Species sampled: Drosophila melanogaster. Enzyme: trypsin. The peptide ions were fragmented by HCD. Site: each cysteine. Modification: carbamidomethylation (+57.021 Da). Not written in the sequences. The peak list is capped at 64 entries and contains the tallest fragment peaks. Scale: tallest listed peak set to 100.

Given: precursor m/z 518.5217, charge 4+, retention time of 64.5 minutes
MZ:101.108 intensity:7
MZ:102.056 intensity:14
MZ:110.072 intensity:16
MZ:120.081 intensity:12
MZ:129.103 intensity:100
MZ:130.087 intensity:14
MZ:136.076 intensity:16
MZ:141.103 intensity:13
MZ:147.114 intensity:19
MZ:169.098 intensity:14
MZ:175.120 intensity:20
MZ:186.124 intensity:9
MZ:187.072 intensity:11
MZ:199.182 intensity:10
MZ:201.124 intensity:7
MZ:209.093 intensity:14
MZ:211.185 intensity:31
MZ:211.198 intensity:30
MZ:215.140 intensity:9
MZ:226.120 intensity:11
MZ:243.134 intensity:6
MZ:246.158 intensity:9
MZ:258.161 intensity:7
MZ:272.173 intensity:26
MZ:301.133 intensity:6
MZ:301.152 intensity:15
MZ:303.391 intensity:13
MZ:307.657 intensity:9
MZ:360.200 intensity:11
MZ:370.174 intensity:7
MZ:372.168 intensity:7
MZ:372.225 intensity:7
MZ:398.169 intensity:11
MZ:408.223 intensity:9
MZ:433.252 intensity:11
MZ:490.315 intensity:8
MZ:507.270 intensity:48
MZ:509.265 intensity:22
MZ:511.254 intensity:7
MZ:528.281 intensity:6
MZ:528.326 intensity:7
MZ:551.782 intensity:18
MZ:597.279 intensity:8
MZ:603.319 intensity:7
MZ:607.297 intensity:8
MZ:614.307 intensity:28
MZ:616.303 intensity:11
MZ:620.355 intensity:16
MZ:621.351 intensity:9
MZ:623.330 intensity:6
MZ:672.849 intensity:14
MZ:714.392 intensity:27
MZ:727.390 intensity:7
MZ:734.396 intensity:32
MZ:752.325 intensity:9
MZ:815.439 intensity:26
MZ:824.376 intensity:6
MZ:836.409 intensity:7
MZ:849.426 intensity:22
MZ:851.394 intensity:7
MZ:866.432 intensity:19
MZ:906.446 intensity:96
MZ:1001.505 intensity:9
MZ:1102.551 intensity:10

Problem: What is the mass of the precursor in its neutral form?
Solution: In daltons, 2070.058, from (m/z − 1.00728) × 4.

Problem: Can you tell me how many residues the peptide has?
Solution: The peptide has 18 residues.

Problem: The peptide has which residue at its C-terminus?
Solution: Lysine, K.

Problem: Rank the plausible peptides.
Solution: NKAYHLLETGETGERPQK
Est. probability: 0.99

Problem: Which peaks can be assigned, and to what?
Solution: 147.114 (y1), 372.225 (y3), 528.326 (y4), 714.392 (y6), 815.439 (y7), 408.223 (y7^2), 1001.505 (y9), 1102.551 (y10), 551.782 (y10^2), 616.303 (y11^2), 672.849 (y12^2), 614.307 (b5), 307.657 (b5^2), 727.390 (b6), 243.134 (b6^3), 129.103 (y1-H2O), 130.087 (y1-NH3), 607.297 (y11-H2O^2), 906.446 (y16-NH3^2), 226.120 (b2-NH3), 597.279 (b5-NH3), 372.168 (AYH internal), 101.108 (imm. K), 102.056 (imm. E), 110.072 (imm. H), 136.076 (imm. Y)
Likely also present: KGDNIFNAR, charge 2, m/z 517.78; its peaks: 175.120 (y1), 186.124 (b2), 246.158 (y2), 301.152 (b3), 360.200 (y3), 507.270 (y4), 528.281 (b5), 620.355 (y5), 734.396 (y6), 849.426 (y7)